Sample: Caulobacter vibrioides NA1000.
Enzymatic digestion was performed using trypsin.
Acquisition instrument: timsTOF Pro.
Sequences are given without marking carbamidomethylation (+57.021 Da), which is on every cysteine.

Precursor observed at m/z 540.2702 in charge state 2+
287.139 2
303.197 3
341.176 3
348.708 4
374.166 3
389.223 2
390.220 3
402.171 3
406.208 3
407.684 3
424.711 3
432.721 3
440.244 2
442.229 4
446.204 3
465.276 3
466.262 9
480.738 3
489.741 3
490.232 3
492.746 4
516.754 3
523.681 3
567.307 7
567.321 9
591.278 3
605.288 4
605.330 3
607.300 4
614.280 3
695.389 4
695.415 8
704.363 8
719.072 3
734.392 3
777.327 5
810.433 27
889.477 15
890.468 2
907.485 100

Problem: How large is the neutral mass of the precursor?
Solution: It is 1078.526 Da, since (m/z − 1.00728) × 2 gives that value.

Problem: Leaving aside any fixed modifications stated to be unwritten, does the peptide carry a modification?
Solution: Modifications to report: none.

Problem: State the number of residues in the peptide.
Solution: The peptide is 10 residues long.

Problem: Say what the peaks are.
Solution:
  442.229 int. PDKT
  466.262 y4
  567.307 y5
  605.288 int. PDKTY
  614.280 b6
  695.415 y6
  704.363 int. PDKTYV
  777.327 b7
  810.433 y7
  889.477 y8-H2O
  890.468 y8-NH3
  907.485 y8

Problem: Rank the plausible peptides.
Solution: GDPDKTYVGK
Reliability: 99%

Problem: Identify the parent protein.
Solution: Multidrug resistance efflux pump (CCNA_02174, A0A0H3CA08), residues 251 to 260.

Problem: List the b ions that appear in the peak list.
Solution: b6 and b7.

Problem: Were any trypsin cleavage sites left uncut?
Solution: Missed cleavages: 1; C-terminal to K5.